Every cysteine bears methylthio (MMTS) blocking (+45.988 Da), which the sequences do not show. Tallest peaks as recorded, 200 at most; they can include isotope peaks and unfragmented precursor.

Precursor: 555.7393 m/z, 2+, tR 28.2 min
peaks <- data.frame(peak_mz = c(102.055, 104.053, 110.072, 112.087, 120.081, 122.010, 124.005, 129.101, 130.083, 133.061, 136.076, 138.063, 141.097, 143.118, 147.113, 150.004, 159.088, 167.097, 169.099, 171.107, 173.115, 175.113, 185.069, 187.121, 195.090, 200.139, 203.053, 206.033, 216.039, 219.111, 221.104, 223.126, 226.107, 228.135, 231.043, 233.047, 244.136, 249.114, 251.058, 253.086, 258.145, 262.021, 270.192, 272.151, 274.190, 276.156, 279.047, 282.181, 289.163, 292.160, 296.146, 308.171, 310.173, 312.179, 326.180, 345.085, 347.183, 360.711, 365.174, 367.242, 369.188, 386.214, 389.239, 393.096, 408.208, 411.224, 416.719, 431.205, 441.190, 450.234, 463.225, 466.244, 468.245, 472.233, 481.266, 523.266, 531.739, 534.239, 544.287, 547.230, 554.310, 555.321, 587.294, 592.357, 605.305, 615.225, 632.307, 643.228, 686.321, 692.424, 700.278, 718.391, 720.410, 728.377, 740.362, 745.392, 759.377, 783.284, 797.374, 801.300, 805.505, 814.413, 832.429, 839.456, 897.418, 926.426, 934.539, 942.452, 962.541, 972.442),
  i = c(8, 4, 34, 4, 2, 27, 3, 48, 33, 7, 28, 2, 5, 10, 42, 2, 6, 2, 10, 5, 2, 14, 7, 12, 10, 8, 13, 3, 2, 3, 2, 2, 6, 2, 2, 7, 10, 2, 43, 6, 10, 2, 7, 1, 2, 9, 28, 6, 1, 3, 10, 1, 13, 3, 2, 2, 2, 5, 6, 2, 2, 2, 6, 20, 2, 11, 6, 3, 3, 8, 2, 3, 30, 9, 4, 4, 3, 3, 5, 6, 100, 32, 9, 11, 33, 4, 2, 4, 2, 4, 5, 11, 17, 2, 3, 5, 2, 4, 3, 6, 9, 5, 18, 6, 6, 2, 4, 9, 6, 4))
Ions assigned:
- imm E, 102.055
- imm H, 110.072
- a1, 122.010
- y1-H2O, 129.101
- imm Y, 136.076
- y1, 147.113
- internal NL-CO, 200.139
- internal NL, 228.135
- b2, 279.047
- internal LHG, 308.171
- y2, 310.173
- y7-NH3(2+), 408.208
- y3, 411.224
- y7(2+), 416.719
- y4-H2O, 450.234
- y4, 468.245
- y8-H2O(2+), 472.233
- prec-NH3(2+), 547.230
- y5-H2O, 587.294
- y5, 605.305
- b5, 643.228
- y6, 718.391
- b7-H2O, 783.284
- b7, 801.300
- y7-H2O, 814.413
- y7, 832.429
Match: CENLHGTYK - 0.99
Mods: only the fixed ones | Calculated monoisotopic mass: 1109.4634 Da | Explained intensity: 40% | Taxon: Gallus gallus
Probable second peptide in the scan: RLPPQQIEK, 2+, precursor 554.83. Ions: b2 270.192, y2 276.156, y3 389.239, b5 592.357, b6 720.410, b8 962.541

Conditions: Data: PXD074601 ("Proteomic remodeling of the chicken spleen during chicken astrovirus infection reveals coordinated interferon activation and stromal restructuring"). Organism: Gallus gallus. Digestion enzyme: trypsin. What were the spectra measured on? Q Exactive.